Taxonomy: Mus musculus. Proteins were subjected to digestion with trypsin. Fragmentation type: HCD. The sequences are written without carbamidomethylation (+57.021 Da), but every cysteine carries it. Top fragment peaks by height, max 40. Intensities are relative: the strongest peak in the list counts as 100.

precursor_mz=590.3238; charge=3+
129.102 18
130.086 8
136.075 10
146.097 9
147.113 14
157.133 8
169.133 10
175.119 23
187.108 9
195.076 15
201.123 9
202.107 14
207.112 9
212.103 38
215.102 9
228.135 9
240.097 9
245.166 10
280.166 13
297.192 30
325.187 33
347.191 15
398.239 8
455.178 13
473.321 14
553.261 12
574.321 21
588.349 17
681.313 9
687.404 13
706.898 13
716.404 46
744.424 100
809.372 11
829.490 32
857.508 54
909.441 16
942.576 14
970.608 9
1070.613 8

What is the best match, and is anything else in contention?
QEVDVQQLIQDAVKR
Est. probability: 99%
Alternatives: none close

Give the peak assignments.
y1 175.119; b2-H2O 240.097; b4-NH3 455.178; y4 473.321; b5-H2O 553.261; y5 588.349; y12(2+) 706.898; y6 716.404; y7 829.490; y8 942.576

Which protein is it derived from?
Gasdermin-E (Gsdme, Q9Z2D3), residues 121 to 135.